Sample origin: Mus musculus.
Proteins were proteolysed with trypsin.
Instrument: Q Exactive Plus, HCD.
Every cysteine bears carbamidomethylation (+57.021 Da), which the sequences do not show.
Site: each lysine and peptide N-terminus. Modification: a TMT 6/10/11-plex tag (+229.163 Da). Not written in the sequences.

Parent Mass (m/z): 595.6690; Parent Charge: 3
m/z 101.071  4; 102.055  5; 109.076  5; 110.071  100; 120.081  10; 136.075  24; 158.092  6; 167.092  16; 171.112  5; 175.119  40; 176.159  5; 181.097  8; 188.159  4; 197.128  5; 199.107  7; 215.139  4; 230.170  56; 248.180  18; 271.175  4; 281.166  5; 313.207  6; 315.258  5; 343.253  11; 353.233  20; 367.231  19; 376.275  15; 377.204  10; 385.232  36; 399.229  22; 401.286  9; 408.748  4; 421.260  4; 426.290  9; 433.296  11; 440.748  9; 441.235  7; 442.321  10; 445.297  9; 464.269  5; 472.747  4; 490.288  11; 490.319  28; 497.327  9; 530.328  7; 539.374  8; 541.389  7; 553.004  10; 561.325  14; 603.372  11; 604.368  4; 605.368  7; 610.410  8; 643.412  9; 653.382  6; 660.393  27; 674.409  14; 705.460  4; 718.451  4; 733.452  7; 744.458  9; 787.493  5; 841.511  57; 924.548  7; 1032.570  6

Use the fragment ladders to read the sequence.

A precursor at m/z 595.6690 with charge 3+ means a neutral mass of 1783.985 Da.

y ladder as read from the C-terminus, with water plus a proton (19.018) as the base:
y1 175.119: +156.101 = R
y3 401.286: +226.167 = maybe L/I + L/I
y4 530.328: +129.042 = E
y5 643.412: +113.084 = L/I
y6 744.458: +101.046 = T
y7 841.511: +97.053 = P
Going from the last y ion to the whole peptide (MH+): 943.48 = a stretch that the mass alone does not identify

Reading the b ions from the N-terminus, with a proton (1.007) as the start:
b1 377.204: +376.197 = M(+15.99) with the terminal +229.16
b2 490.288: +113.084 = L/I
b3 603.372: +113.084 = L/I
b4 660.393: +57.021 = G

From b 660.393, y 841.511 and the neutral mass: 284.10 = a gap (could be H + M(+15.99), in either order)

Result: M[Oxidation]LLG[284.10]PTLE[226.167]R, incomplete where a mass is shown. Leu and Ile weigh the same, so both are written L.

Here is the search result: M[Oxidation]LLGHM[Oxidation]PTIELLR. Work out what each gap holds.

284.10: HM[Oxidation], 284.094 by calculation
226.167: LL, 226.168 by calculation
The peptide's calculated mass is 1783.989 Da.

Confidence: almost certain, 99%
Peak assignments: 102.055 -> E immonium, 110.071 -> H immonium, 158.092 -> y1-NH3, 171.112 -> LG internal, 175.119 -> y1, 181.097 -> PT-H2O internal, 197.128 -> TI-H2O internal, 199.107 -> PT internal, 215.139 -> TI internal, 230.170 -> tag ion, 271.175 -> y2-NH3, 313.207 -> y5-H2O²⁺, 377.204 -> b1, 399.229 -> b5²⁺, 401.286 -> y3, 421.260 -> y7²⁺, 426.290 -> b2-CH4SO, 441.235 -> PTIE internal, 472.747 -> b6²⁺, 490.288 -> b2, 530.328 -> y4, 539.374 -> b3-CH4SO, 603.372 -> b3, 643.412 -> y5, 660.393 -> b4, 733.452 -> b5-CH4SO, 744.458 -> y6, 841.511 -> y7, 924.548 -> y8-CH4SO